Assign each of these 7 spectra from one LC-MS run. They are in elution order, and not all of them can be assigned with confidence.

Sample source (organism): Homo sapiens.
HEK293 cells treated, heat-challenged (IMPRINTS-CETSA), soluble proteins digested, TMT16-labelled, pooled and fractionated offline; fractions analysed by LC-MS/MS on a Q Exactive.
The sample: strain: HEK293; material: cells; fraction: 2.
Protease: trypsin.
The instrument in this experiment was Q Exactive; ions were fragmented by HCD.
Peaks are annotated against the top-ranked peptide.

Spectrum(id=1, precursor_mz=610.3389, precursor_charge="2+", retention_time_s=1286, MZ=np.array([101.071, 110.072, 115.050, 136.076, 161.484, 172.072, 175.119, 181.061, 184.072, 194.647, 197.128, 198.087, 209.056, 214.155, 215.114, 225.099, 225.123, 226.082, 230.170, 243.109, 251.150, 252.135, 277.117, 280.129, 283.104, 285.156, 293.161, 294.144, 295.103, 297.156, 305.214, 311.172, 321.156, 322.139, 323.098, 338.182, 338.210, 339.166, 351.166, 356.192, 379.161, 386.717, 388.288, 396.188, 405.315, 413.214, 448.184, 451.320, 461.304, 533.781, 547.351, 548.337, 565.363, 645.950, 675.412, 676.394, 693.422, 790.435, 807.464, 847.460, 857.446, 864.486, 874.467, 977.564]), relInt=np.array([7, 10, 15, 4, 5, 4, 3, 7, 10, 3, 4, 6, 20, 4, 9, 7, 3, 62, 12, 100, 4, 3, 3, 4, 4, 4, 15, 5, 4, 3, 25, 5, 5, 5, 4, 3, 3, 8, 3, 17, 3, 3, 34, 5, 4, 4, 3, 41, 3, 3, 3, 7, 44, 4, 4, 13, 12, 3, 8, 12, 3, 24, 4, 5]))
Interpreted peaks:
m/z 451.320: y(1)
m/z 565.363: y(2)
m/z 693.422: y(3)
m/z 807.464: y(4)
m/z 864.486: y(5)
m/z 977.564: y(6)
m/z 243.109: b(2)
m/z 356.192: b(3)
m/z 413.214: b(4)
m/z 547.351: y(2)-H2O
m/z 548.337: y(2)-NH3
m/z 675.412: y(3)-H2O
m/z 676.394: y(3)-NH3
m/z 790.435: y(4)-NH3
m/z 847.460: y(5)-NH3
m/z 225.099: b(2)-H2O
m/z 226.082: b(2)-NH3
m/z 338.182: b(3)-H2O
m/z 339.166: b(3)-NH3
m/z 396.188: b(4)-NH3
m/z 215.114: a(2)
m/z 172.072: GN internal
m/z 285.156: IGN internal
m/z 101.071: imm. Q
m/z 305.214: intact tag
Ranking:
1. NQIGNQNK(tmtpro) | firm
Mass error: -0.7 ppm
Order not fixed by the main ion series: N1-Q2

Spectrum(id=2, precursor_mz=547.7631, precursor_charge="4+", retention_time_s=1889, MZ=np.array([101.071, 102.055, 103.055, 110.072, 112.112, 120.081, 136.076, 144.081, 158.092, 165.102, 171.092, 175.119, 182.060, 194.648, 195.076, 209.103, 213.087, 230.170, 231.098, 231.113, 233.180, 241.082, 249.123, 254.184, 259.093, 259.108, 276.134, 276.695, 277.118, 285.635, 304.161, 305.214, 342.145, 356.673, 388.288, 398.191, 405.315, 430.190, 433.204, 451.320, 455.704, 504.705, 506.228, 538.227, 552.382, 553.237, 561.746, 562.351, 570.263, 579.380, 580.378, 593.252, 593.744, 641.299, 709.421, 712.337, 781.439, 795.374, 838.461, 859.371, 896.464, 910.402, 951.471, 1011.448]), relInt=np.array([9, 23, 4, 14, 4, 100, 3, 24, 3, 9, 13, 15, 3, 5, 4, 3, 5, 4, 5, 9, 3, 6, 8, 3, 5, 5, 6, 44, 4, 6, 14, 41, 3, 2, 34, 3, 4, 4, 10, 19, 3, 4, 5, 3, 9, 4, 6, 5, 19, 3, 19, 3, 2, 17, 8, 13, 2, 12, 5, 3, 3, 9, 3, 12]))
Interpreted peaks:
m/z 175.119: y(1)
m/z 304.161: y(2)
m/z 433.204: y(3)
m/z 570.263: y(4)
m/z 285.635: y(4)++
m/z 641.299: y(5)
m/z 712.337: y(6)
m/z 356.673: y(6)++
m/z 859.371: y(7)
m/z 430.190: y(7)++
m/z 538.227: y(9)++
m/z 580.378: b(2)
m/z 709.421: b(3)
m/z 838.461: b(4)
m/z 158.092: y(1)-NH3
m/z 553.237: y(4)-NH3
m/z 277.118: y(4)-NH3++
m/z 795.374: y(7)-CH4SO
m/z 398.191: y(7)-CH4SO++
m/z 910.402: y(8)-CH4SO
m/z 1011.448: y(9)-CH4SO
m/z 506.228: y(9)-CH4SO++
m/z 593.252: y(10)-H2O++
m/z 593.744: y(10)-NH3++
m/z 405.315: a(1)
m/z 552.382: a(2)
m/z 209.103: AH internal
m/z 231.098: EE-CO internal
m/z 241.082: EE-H2O internal
m/z 259.093: EE internal
m/z 276.134: FQ internal
m/z 101.071: imm. Q
m/z 102.055: imm. E
m/z 110.072: imm. H
m/z 120.081: imm. F
m/z 305.214: intact tag
Ranking:
1. K(tmtpro)FEEFQTDM(ox)AAHEER | good
2. (tmtpro)-KFEEFQTDM(ox)AAHEER | speculative
Mass error: +0.3 ppm
Order not fixed by the main ion series: K1-F2, F5-Q6, T7-D8

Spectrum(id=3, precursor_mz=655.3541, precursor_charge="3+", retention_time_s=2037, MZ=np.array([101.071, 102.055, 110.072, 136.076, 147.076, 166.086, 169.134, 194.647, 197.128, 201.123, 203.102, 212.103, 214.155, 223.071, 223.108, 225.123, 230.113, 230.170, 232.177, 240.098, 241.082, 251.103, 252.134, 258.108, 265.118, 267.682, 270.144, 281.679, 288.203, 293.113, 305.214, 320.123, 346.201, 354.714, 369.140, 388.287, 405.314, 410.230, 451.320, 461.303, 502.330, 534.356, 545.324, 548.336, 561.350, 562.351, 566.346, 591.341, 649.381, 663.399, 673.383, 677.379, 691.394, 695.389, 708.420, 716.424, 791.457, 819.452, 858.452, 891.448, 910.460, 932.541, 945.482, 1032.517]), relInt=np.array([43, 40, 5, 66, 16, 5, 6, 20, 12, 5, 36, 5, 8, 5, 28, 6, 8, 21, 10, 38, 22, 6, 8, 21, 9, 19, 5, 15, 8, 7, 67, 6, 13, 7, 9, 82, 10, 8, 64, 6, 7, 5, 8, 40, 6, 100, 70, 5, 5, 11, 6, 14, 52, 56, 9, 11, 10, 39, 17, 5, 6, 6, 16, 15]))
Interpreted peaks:
m/z 451.320: y(1)
m/z 566.346: y(2)
m/z 695.389: y(3)
m/z 858.452: y(4)
m/z 945.482: y(5)
m/z 1032.517: y(6)
m/z 562.351: b(2)
m/z 281.679: b(2)++
m/z 691.394: b(3)
m/z 346.201: b(3)++
m/z 819.452: b(4)
m/z 410.230: b(4)++
m/z 932.541: b(5)
m/z 548.336: y(2)-H2O
m/z 677.379: y(3)-H2O
m/z 545.324: b(2)-NH3
m/z 673.383: b(3)-H2O
m/z 405.314: a(1)
m/z 534.356: a(2)
m/z 663.399: a(3)
m/z 791.457: a(4)
m/z 201.123: LS internal
m/z 223.108: SY-CO internal
m/z 230.113: EQ-CO internal
m/z 240.098: EQ-H2O internal
m/z 251.103: SY internal
m/z 258.108: EQ internal
m/z 265.118: YE-CO internal
m/z 293.113: YE internal
m/z 101.071: imm. Q
m/z 102.055: imm. E
m/z 136.076: imm. Y
m/z 305.214: intact tag
Ranking:
1. K(tmtpro)EEQLSSYEDK(tmtpro) | good
2. (tmtpro)-KEEQLSSYEDK(tmtpro) | speculative
Mass error: +0.5 ppm
Order not fixed by the main ion series: K1-E2

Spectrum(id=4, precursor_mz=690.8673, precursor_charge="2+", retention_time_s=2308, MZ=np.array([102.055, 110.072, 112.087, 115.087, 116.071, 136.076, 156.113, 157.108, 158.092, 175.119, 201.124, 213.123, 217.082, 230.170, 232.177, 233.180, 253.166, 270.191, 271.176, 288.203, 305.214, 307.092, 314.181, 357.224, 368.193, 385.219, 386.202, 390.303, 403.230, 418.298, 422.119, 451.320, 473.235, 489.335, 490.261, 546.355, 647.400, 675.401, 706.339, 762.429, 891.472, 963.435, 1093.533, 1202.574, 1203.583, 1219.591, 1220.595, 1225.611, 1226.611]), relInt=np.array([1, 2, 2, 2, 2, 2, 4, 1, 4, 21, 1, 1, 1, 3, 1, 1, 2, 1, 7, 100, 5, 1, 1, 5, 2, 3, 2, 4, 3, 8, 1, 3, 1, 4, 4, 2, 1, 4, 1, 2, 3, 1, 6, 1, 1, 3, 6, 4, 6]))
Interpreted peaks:
m/z 175.119: y(1)
m/z 288.203: y(2)
m/z 403.230: y(3)
m/z 490.261: y(4)
m/z 706.339: y(6)
m/z 963.435: y(9)
m/z 418.298: b(1)
m/z 489.335: b(2)
m/z 546.355: b(3)
m/z 675.401: b(4)
m/z 762.429: b(5)
m/z 891.472: b(6)
m/z 1093.533: b(8)
m/z 157.108: y(1)-H2O
m/z 158.092: y(1)-NH3
m/z 270.191: y(2)-H2O
m/z 271.176: y(2)-NH3
m/z 385.219: y(3)-H2O
m/z 386.202: y(3)-NH3
m/z 473.235: y(4)-NH3
m/z 390.303: a(1)
m/z 647.400: a(4)
m/z 217.082: ES internal
m/z 102.055: imm. E
m/z 112.087: imm. R-NH3
m/z 305.214: intact tag
Ranking:
1. (tmtpro)-LAGESESN(deam)LR | firm
Mass error: -1.2 ppm
Order not fixed by the main ion series: none

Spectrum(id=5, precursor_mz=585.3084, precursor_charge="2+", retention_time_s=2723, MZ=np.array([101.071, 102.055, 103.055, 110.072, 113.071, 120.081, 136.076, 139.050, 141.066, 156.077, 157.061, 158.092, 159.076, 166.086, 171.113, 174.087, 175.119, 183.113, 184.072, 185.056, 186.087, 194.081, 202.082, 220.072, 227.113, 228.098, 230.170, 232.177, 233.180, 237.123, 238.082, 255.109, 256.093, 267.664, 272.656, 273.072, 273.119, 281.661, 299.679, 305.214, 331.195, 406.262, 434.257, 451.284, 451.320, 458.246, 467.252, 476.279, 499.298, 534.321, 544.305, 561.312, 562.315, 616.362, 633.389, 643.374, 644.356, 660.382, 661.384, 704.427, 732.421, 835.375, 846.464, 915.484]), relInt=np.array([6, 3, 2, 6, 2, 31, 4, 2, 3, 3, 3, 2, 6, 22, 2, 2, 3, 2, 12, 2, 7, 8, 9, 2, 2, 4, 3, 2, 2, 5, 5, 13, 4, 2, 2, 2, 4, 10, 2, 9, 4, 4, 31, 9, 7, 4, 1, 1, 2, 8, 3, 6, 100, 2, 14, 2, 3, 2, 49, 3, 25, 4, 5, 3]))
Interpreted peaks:
m/z 166.086: y(1)
m/z 237.123: y(2)
m/z 434.257: b(1)
m/z 562.315: b(2)
m/z 661.384: b(3)
m/z 732.421: b(4)
m/z 846.464: b(5)
m/z 544.305: b(2)-H2O
m/z 643.374: b(3)-H2O
m/z 644.356: b(3)-NH3
m/z 915.484: b(6)-H2O
m/z 406.262: a(1)
m/z 534.321: a(2)
m/z 633.389: a(3)
m/z 704.427: a(4)
m/z 141.066: SA-H2O internal
m/z 158.092: AN-CO internal
m/z 159.076: SA internal
m/z 171.113: VA internal
m/z 174.087: NS-CO internal
m/z 184.072: NS-H2O internal
m/z 186.087: AN internal
m/z 202.082: NS internal
m/z 255.109: ANS-H2O internal
m/z 273.119: ANS internal
m/z 101.071: imm. Q
m/z 102.055: imm. E
m/z 120.081: imm. F
m/z 305.214: intact tag
Ranking:
1. (tmtpro)-EQVANSAF | firm
Mass error: -2.3 ppm
Termini: one end was not made by the enzyme
Order not fixed by the main ion series: none

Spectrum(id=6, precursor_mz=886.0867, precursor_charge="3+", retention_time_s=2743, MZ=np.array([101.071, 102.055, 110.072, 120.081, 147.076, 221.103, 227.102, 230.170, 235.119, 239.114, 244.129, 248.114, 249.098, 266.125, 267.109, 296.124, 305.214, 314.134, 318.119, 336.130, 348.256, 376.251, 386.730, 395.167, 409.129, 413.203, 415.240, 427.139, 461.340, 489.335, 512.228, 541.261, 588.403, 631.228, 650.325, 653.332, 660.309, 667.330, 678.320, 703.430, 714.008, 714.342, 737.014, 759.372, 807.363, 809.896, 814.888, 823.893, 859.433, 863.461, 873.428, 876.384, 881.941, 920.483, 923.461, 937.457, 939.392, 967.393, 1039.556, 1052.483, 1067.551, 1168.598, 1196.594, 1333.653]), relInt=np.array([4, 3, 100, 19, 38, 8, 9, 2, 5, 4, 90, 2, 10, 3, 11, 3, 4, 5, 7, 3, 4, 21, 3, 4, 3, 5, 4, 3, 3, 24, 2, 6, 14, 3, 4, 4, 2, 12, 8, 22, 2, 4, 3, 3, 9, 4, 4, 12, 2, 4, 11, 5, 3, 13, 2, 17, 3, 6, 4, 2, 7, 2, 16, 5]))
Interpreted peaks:
m/z 147.076: y(1)
m/z 244.129: y(2)
m/z 376.251: b(1)
m/z 489.335: b(2)
m/z 588.403: b(3)
m/z 703.430: b(4)
m/z 863.461: b(5)
m/z 920.483: b(6)
m/z 1067.551: b(7)
m/z 1196.594: b(8)
m/z 1333.653: b(9)
m/z 667.330: b(9)++
m/z 759.372: b(11)++
m/z 823.893: b(12)++
m/z 873.428: b(13)++
m/z 937.457: b(14)++
m/z 227.102: y(2)-NH3
m/z 814.888: b(12)-H2O++
m/z 348.256: a(1)
m/z 461.340: a(2)
m/z 1039.556: a(7)
m/z 1168.598: a(8)
m/z 235.119: HP internal
m/z 239.114: EH-CO internal
m/z 249.098: EH-H2O internal
m/z 266.125: QH internal
m/z 267.109: EH internal
m/z 296.124: PSE-H2O internal
m/z 314.134: PSE internal
m/z 395.167: QHE internal
m/z 409.129: HEC(cam)-H2O internal
m/z 413.203: PSEV internal
m/z 427.139: HEC(cam) internal
m/z 541.261: PSEVQ internal
m/z 678.320: PSEVQH internal
m/z 101.071: imm. Q
m/z 102.055: imm. E
m/z 110.072: imm. H
m/z 120.081: imm. F
m/z 305.214: intact tag
Ranking:
1. (tmtpro)-AIVDC(cam)GFEHPSEVQHEC(cam)IPQ | firm
Mass error: +0.0 ppm
Termini: one end was not made by the enzyme
Order not fixed by the main ion series: P10-S11, H15-I18

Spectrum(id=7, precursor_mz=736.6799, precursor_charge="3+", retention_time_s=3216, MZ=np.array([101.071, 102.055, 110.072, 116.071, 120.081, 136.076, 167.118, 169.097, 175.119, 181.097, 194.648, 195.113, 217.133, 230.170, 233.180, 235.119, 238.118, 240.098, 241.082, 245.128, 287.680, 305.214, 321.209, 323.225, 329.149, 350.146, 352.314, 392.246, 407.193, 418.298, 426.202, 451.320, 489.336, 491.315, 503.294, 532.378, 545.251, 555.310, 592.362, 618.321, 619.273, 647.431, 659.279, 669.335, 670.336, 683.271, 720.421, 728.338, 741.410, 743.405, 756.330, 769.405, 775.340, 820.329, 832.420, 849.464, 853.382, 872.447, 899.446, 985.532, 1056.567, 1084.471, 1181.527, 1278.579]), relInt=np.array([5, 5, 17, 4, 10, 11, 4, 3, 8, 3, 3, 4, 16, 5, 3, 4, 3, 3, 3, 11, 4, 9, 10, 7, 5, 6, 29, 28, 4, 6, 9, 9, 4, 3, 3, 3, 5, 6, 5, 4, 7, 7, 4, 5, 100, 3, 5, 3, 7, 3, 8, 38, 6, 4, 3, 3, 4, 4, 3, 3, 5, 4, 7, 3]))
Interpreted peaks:
m/z 329.149: y(2)
m/z 426.202: y(3)
m/z 775.340: y(6)
m/z 392.246: b(1)
m/z 555.310: b(2)
m/z 670.336: b(3)
m/z 769.405: b(4)
m/z 545.251: y(4)-H2O
m/z 1084.471: y(9)-CH4SO
m/z 1181.527: y(10)-CH4SO
m/z 1278.579: y(11)-CH4SO
m/z 741.410: a(4)
m/z 167.118: PP-CO internal
m/z 195.113: PP internal
m/z 217.133: PF-CO internal
m/z 235.119: HP internal
m/z 245.128: PF internal
m/z 350.146: PDH internal
m/z 683.271: PPM(ox)EPD internal
m/z 102.055: imm. E
m/z 110.072: imm. H
m/z 120.081: imm. F
m/z 136.076: imm. Y
m/z 305.214: intact tag
Ranking:
1. (tmtpro)-SYDVPPPPM(ox)EPDHPFY | fair